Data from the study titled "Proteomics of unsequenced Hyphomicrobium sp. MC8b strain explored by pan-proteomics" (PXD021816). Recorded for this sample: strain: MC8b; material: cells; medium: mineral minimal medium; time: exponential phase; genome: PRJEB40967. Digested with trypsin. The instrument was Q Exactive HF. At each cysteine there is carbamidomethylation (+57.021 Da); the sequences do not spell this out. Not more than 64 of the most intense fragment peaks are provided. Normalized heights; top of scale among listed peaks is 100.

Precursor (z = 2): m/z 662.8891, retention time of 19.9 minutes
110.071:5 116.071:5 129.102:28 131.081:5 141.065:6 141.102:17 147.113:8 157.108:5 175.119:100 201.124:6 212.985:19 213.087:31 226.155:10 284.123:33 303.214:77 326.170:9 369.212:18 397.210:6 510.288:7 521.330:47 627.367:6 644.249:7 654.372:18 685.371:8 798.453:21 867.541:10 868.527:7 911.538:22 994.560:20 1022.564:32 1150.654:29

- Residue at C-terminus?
  Arginine, R.

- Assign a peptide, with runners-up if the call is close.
  APDIIIRNEKR
Confidence: 99%
Other possibilities: nothing close

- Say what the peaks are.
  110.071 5 none
116.071 5 none
129.102 28 none
131.081 5 none
141.065 6 none
141.102 17 a2
147.113 8 none
157.108 5 y1-H2O
175.119 100 y1
201.124 6 none
212.985 19 none
213.087 31 internal PD
226.155 10 none
284.123 33 b3
303.214 77 y2
326.170 9 internal PDI
369.212 18 a4
397.210 6 b4
510.288 7 b5
521.330 47 y8++
627.367 6 y10++
644.249 7 none
654.372 18 precursor-NH3++
685.371 8 y5-NH3
798.453 21 y6-NH3
867.541 10 none
868.527 7 none
911.538 22 y7-NH3
994.560 20 a9
1022.564 32 b9
1150.654 29 b10

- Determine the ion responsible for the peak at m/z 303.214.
  m/z 303.214: y2, the last 2 residues (KR), charge 1+.